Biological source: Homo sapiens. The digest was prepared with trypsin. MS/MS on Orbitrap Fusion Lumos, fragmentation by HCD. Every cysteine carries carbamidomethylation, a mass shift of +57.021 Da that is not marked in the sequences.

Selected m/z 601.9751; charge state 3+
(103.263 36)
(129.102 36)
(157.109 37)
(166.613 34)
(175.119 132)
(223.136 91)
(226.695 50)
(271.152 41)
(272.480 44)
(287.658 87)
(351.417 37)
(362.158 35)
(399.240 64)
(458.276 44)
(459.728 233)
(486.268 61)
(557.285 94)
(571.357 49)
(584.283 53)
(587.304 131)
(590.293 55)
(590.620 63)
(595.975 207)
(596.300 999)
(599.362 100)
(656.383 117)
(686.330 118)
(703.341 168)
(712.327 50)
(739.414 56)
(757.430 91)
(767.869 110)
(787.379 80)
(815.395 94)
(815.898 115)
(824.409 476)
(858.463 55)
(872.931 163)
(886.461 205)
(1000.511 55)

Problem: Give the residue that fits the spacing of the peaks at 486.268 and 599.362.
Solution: Taking the difference yields 113.094, in agreement with leucine or isoleucine (L/I), residue mass 113.084.

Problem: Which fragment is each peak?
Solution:
mz,ion
175.12,y1
223.14,y3²⁺
287.66,y4²⁺
703.34,y5
459.73,y7²⁺
767.87,y13²⁺
824.41,y14²⁺
399.24,b3
486.27,b4
599.36,b5
656.38,b6
757.43,b7
886.46,b8
1000.51,b9
815.40,b14²⁺
157.11,y1-H2O
557.29,y4-NH3
686.33,y5-NH3
787.38,y6-NH3
815.90,y14-NH3²⁺
739.41,b7-H2O
458.28,a4
571.36,a5
595.98,parent-H2O³⁺
596.30,parent-NH3³⁺
271.15,internal NR

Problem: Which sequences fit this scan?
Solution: RLQ[Deamidated]SIGTENTEENRR
Reliability: 98%
Not ruled out: n/a

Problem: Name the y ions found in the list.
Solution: y1, y3, y4, y5, y7, y13 and y14.